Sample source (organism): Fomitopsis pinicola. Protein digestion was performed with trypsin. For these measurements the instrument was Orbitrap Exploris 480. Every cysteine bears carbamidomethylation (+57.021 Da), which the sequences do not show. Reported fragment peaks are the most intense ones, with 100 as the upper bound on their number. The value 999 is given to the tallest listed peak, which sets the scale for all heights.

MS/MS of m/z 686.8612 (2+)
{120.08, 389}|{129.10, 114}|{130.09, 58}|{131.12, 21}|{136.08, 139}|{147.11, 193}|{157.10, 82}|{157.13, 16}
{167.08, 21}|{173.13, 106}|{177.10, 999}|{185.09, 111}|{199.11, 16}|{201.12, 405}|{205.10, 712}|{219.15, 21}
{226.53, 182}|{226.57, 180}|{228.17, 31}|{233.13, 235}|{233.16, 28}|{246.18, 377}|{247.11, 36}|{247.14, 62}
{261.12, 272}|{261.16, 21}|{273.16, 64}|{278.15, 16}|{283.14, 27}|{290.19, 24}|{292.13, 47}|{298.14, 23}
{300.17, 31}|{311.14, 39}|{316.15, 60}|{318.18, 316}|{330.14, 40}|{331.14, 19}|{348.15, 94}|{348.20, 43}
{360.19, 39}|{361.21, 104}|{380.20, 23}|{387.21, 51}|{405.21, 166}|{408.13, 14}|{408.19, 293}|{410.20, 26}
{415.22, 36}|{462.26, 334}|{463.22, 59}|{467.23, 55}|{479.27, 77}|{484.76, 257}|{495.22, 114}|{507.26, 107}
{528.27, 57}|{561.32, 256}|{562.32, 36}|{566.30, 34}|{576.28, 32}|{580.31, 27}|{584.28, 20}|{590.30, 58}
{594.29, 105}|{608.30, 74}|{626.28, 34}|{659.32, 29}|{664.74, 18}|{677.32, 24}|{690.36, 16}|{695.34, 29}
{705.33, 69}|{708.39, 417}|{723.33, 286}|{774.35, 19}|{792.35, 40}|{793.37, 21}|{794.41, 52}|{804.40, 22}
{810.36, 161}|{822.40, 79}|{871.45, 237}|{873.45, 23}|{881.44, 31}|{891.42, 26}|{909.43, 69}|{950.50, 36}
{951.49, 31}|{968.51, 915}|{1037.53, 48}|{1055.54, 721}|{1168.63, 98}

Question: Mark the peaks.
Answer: y1 +K (147.11), y2 +V (246.18), y3 +D (361.21), y4 +T (462.26), y5 +V (561.32), y6 +F (708.39), y7 +Y (871.45), y8 +P (968.51), y8++ (484.76), y9 +S (1055.54), y9++ (528.27), y10 +I (1168.63), b2 +GF (205.10), b3 +I (318.18), b4 +S (405.21), y1-H2O (129.10), y1-NH3 (130.09), y2-H2O (228.17), y8-H2O (950.50), y8-NH3 (951.49), y9-H2O (1037.53), b3-H2O (300.17), b4-H2O (387.21), a2 (177.10), a3 (290.19), internal-SP-CO (157.10), internal-SP-H2O (167.08), internal-IS-CO (173.13), internal-SP (185.09), internal-IS (201.12), internal-FV-CO (219.15), internal-PY-CO (233.13), internal-FV (247.14), internal-PY (261.12), internal-FI (261.16), internal-YF-CO (283.14), internal-VTD-H2O (298.14), internal-YF (311.14), internal-VTD (316.15), internal-PYF (408.19), internal-VTDV (415.22), internal-FVTD (463.22), internal-SPYF (495.22), internal-PYFV (507.26), internal-PYFVT (608.30), internal-PYFVTD (723.33), Imm-F (120.08), Imm-Y (136.08)

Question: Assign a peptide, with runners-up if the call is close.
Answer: GFISPYFVTDVK, high, 99%

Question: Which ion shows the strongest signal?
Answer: The ion a2 accounts for m/z 177.10: the first 2 residues (GF), charge 1+, minus CO.

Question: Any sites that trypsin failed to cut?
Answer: No missed sites.

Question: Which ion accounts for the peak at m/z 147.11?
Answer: The m/z 147.11 peak is y1, meaning the last residue (K), charge 1+.

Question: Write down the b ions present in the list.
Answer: b2, b3 and b4.